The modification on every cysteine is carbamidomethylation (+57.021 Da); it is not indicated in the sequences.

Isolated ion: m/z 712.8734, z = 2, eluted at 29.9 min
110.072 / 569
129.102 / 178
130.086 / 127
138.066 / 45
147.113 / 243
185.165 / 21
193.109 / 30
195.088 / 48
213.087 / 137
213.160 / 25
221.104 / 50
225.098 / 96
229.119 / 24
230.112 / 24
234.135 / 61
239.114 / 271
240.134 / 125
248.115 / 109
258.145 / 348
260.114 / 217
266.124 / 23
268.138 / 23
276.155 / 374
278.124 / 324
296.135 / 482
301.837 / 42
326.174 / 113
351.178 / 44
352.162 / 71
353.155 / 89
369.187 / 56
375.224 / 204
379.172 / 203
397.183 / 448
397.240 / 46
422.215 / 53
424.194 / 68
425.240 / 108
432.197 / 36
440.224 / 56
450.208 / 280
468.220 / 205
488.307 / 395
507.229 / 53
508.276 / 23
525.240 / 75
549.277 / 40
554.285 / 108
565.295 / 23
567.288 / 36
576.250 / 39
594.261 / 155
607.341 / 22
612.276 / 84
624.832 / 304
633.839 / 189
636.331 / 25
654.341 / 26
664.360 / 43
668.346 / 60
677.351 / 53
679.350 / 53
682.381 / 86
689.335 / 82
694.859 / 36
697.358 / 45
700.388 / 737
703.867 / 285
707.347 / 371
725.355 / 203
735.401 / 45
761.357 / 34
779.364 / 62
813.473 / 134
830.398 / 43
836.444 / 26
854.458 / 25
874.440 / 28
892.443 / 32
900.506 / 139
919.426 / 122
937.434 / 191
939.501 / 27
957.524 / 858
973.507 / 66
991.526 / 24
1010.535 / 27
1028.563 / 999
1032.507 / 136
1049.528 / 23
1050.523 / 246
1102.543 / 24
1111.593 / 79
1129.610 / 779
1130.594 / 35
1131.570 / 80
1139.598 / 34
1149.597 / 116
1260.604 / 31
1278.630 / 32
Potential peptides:
1. ASHTAGSLPDLVEK [0.99]
Modified residues: none; Elemental formula: C61H101N17O22; Calculated monoisotopic mass: 1423.7307 Da; Mass error: +1.1 ppm; Explained intensity: 84%; Bonds covered: 12 of 13; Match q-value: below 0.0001; Source protein: Pathogen-related protein (SMACR_04517, A0A8S8ZL41); Position in protein: 64-77; Species: Sordaria macrospora; Neutral mass: 1423.732 Da; Residues the ladder does not order: P9-D10
What each peak is:
m/z 110.072: immonium H
m/z 129.102: y1-H2O
m/z 130.086: y1-NH3
m/z 147.113: y1
m/z 185.165: int. LV-CO
m/z 213.087: int. PD
m/z 213.160: int. LV
m/z 221.104: int. HT-H2O
m/z 225.098: int. SH
m/z 229.119: int. DL
m/z 230.112: int. TAG
m/z 239.114: int. HT
m/z 258.145: y2-H2O
m/z 268.138: a3
m/z 276.155: y2
m/z 278.124: b3-H2O
m/z 296.135: b3
m/z 369.187: a4
m/z 375.224: y3
m/z 379.172: b4-H2O
m/z 397.183: b4
m/z 425.240: int. PDLV
m/z 440.224: a5
m/z 450.208: b5-H2O
m/z 468.220: b5
m/z 488.307: y4
m/z 507.229: b6-H2O
m/z 525.240: b6
m/z 554.285: int. PDLVE
m/z 594.261: b7-H2O
m/z 612.276: b7
m/z 624.832: y12-H2O^2
m/z 633.839: y12^2
m/z 668.346: y13-H2O^2
m/z 677.351: y13^2
m/z 682.381: y6-H2O
m/z 697.358: a8
m/z 700.388: y6
m/z 703.867: p-H2O^2
m/z 707.347: b8-H2O
m/z 725.355: b8
m/z 813.473: y7
m/z 900.506: y8
m/z 919.426: b10-H2O
m/z 937.434: b10
m/z 957.524: y9
m/z 1028.563: y10
m/z 1032.507: b11-H2O
m/z 1050.523: b11
m/z 1111.593: y11-H2O
m/z 1129.610: y11
m/z 1131.570: b12-H2O
m/z 1149.597: b12
m/z 1278.630: b13

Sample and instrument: The sample derives from Sordaria macrospora. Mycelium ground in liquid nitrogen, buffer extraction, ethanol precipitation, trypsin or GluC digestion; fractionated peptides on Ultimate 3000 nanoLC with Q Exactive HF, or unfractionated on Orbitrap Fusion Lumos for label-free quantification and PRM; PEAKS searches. Experimental condition: strain: R19027 (wild type); genotype: wild type; genome: PRJNA391581; material: mycelium; time: 7 days; medium: BMM liquid medium; method: trypsin digestion, pH 8. Protein cleavage by trypsin.